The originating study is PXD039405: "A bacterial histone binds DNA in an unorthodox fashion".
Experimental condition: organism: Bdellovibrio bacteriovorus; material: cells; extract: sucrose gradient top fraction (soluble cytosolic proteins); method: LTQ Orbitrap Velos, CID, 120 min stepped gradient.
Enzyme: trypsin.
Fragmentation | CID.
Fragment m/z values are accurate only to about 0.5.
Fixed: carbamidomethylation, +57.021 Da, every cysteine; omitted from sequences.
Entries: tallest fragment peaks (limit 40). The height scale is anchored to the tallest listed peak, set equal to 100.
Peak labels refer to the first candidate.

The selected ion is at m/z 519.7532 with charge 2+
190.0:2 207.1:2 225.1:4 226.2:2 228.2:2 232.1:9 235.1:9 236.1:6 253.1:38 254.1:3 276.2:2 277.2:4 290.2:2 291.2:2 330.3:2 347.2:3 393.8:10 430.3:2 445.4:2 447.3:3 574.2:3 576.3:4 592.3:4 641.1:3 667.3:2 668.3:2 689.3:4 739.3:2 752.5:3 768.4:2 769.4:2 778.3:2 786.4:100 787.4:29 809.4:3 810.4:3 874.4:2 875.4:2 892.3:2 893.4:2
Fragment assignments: {"447.3": "y3 +WNK", "576.3": "y4 +E", "689.3": "y5 +I", "786.4": "y6 +P", "393.8": "y6²⁺", "253.1": "b2 +DH", "232.1": "b4²⁺ +PI", "592.3": "b5 +E", "778.3": "b6 +W", "892.3": "b7 +N", "430.3": "y3-NH3", "768.4": "y6-H2O", "769.4": "y6-NH3", "235.1": "b2-H2O", "445.4": "b4-H2O", "574.2": "b5-H2O", "874.4": "b7-H2O", "875.4": "b7-NH3", "225.1": "a2", "787.4": "y6 13C"}
ID: DHPIEWNK, probability 0.99
Modified residues: none
Elemental formula: C47H67N13O14
Monoisotopic mass: 1037.4930 Da
Intensity explained: 82%
Backbone bonds with an ion: 6 of 7
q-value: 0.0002
Species: Bdellovibrio bacteriovorus
Neutral mass: 1037.492 Da
Order not shown by the fragments: D1-H2